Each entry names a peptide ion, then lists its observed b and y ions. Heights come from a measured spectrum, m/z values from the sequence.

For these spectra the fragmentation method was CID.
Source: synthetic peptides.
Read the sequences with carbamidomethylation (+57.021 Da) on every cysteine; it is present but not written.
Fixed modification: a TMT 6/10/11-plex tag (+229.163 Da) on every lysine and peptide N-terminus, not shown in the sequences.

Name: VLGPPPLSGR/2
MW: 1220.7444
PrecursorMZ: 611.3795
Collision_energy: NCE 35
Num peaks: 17
175.119 20 y1+
232.140 10 y2+
319.172 20 y3+
329.239 689 b1+
362.211 10 y7++
442.323 509 b2+
499.344 759 b3+
529.309 60 y5+
596.397 170 b4+
626.362 80 y6+
693.450 20 b5+
723.415 659 y7+
780.436 909 y8+
893.520 999 y9+
903.586 150 b7+
990.619 50 b8+
1047.640 70 b9+

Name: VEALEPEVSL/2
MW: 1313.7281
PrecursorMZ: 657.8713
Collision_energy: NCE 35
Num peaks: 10
219.134 89 y2+
318.202 25 y3+
458.281 13 b2+
529.318 25 b3+
544.298 708 y5+
642.402 126 b4+
673.340 63 y6+
771.445 999 b5+
997.540 228 b7+
1096.609 316 b8+

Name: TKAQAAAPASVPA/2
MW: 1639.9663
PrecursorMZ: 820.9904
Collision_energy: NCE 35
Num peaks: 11
515.326 42 b6++
541.298 42 y6+
550.845 270 b7++
599.371 21 b8++
634.890 208 b9++
678.406 520 b10++
727.940 999 b11++
776.467 42 b12++
1029.646 42 b6+
1100.683 187 b7+
1454.873 62 b11+

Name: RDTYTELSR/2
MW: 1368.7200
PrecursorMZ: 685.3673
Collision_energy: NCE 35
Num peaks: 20
262.151 49 y2+
375.235 682 y3+
386.271 487 b1+
433.732 49 b5++
492.735 24 y8++
498.253 171 b6++
501.298 560 b2+
504.278 97 y4+
554.795 122 b7++
598.311 414 b8++
602.346 73 b3+
605.325 97 y5+
765.409 73 b4+
768.389 122 y6+
866.457 49 b5+
869.436 975 y7+
984.463 999 y8+
995.500 804 b6+
1108.584 97 b7+
1195.616 390 b8+

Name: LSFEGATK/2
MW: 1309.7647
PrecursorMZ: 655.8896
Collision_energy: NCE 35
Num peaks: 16
343.254 430 b1+
376.276 220 y1+
430.286 330 b2+
441.250 20 y6++
477.323 290 y2+
484.766 10 y7++
548.361 170 y3+
577.355 350 b3+
605.382 999 y4+
706.397 759 b4+
734.425 380 y5+
763.419 150 b5+
834.456 210 b6+
881.493 370 y6+
935.504 170 b7+
968.525 939 y7+

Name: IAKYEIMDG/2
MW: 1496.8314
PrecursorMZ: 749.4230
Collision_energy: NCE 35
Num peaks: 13
343.254 30 b1+
414.291 20 b2+
467.810 30 b4++
532.331 400 b5++
588.873 300 b6++
654.393 220 b7++
711.907 999 b8++
727.297 20 y6+
771.549 10 b3+
1063.655 20 b5+
1084.555 20 y7+
1155.592 40 y8+
1176.739 10 b6+

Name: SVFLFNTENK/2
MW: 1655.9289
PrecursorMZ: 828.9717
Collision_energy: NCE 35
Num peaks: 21
317.202 282 b1+
376.276 195 y1+
416.271 434 b2+
490.319 543 y2+
491.264 152 y6++
563.339 803 b3+
619.361 217 y3+
621.340 174 y8++
670.874 586 y9++
676.423 999 b4+
720.409 369 y4+
823.492 87 b5+
834.452 152 y5+
937.534 282 b6+
981.520 977 y6+
1038.582 109 b7+
1094.604 500 y7+
1167.625 391 b8+
1241.673 608 y8+
1281.668 109 b9+
1340.741 130 y9+

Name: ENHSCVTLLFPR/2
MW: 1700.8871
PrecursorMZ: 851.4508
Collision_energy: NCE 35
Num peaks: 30
272.172 219 y2+
359.213 630 b1+
419.240 438 y3+
473.256 547 b2+
478.727 287 b6++
529.250 547 b7++
532.324 315 y4+
546.797 27 y9++
585.792 370 b8++
610.315 602 b3+
615.327 68 y10++
642.334 616 b9++
645.408 260 y5+
672.348 219 y11++
697.347 342 b4+
715.869 178 b10++
746.456 561 y6+
764.395 68 b11++
845.524 164 y7+
857.377 96 b5+
956.446 315 b6+
1005.555 383 y8+
1057.493 164 b7+
1092.587 999 y9+
1170.578 383 b8+
1229.646 643 y10+
1283.661 753 b9+
1343.689 848 y11+
1430.730 561 b10+
1527.783 178 b11+

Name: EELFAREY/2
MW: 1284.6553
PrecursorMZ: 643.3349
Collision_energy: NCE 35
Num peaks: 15
269.635 30 y4++
311.124 30 y2+
359.213 150 b1+
464.232 10 y7++
467.225 50 y3+
488.255 999 b2+
538.262 340 y4+
552.798 430 b7++
601.339 280 b3+
685.330 100 y5+
748.408 400 b4+
798.414 310 y6+
819.445 280 b5+
927.457 240 y7+
975.546 110 b6+